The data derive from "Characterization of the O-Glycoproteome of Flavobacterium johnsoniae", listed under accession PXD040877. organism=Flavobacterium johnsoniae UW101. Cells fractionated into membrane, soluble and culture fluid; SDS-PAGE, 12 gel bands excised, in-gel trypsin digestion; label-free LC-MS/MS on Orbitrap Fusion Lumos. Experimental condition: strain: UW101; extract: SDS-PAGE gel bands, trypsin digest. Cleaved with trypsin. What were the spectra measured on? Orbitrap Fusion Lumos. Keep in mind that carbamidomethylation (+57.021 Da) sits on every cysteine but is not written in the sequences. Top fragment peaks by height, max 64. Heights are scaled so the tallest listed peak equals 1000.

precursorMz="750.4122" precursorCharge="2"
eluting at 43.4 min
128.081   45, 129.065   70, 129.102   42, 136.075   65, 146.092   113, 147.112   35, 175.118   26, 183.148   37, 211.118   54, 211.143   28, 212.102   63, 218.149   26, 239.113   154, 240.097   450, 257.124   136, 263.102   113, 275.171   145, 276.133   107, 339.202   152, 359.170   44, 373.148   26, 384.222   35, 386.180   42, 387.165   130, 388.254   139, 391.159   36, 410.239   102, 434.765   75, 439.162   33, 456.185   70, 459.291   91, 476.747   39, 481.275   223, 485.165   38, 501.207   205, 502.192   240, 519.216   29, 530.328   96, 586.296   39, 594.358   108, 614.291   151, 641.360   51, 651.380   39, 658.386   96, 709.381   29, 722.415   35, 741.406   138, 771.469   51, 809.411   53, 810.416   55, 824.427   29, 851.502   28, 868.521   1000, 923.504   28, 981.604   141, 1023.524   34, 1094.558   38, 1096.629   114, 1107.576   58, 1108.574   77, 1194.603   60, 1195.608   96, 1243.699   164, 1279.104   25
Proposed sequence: QQFDIPIQAAIGAK (prob. 0.99)
Mods: none
Precursor mass error: -3.0 ppm
Matched intensity: 81%
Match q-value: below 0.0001
From protein: Elongation factor 4 (lepA, A5FLU8)
Position in protein: 524-537
Taxon: Flavobacterium johnsoniae
Peak annotations:
128.081   45 <n/a>, 129.065   70 <int. GA>, 129.102   42 <y1-H2O>, 136.075   65 <n/a>, 146.092   113 <n/a>, 147.112   35 <y1>, 175.118   26 <n/a>, 183.148   37 <int. IP-CO>, 211.118   54 <n/a>, 211.143   28 <int. IP>, 212.102   63 <n/a>, 218.149   26 <y2>, 239.113   154 <b2-H2O>, 240.097   450 <b2-NH3>, 257.124   136 <b2>, 263.102   113 <int. FD>, 275.171   145 <y3>, 276.133   107 <int. QF>, 339.202   152 <int. PIQ>, 359.170   44 <n/a>, 373.148   26 <n/a>, 384.222   35 <int. IQAA>, 386.180   42 <b3-H2O>, 387.165   130 <b3-NH3>, 388.254   139 <y4>, 391.159   36 <int. QFD>, 410.239   102 <int. PIQA>, 434.765   75 <y9^2>, 439.162   33 <n/a>, 456.185   70 <n/a>, 459.291   91 <y5>, 476.747   39 <n/a>, 481.275   223 <int. PIQAA>, 485.165   38 <n/a>, 501.207   205 <b4-H2O>, 502.192   240 <b4-NH3>, 519.216   29 <b4>, 530.328   96 <y6>, 586.296   39 <n/a>, 594.358   108 <int. PIQAAI>, 614.291   151 <b5-H2O>, 641.360   51 <y7-NH3>, 651.380   39 <n/a>, 658.386   96 <y7>, 709.381   29 <n/a>, 722.415   35 <n/a>, 741.406   138 <p-H2O^2>, 771.469   51 <y8>, 809.411   53 <n/a>, 810.416   55 <n/a>, 824.427   29 <b7-H2O>, 851.502   28 <y9-NH3>, 868.521   1000 <y9>, 923.504   28 <n/a>, 981.604   141 <y10>, 1023.524   34 <b9-H2O>, 1094.558   38 <b10-H2O>, 1096.629   114 <y11>, 1107.576   58 <n/a>, 1108.574   77 <n/a>, 1194.603   60 <n/a>, 1195.608   96 <n/a>, 1243.699   164 <y12>, 1279.104   25 <n/a>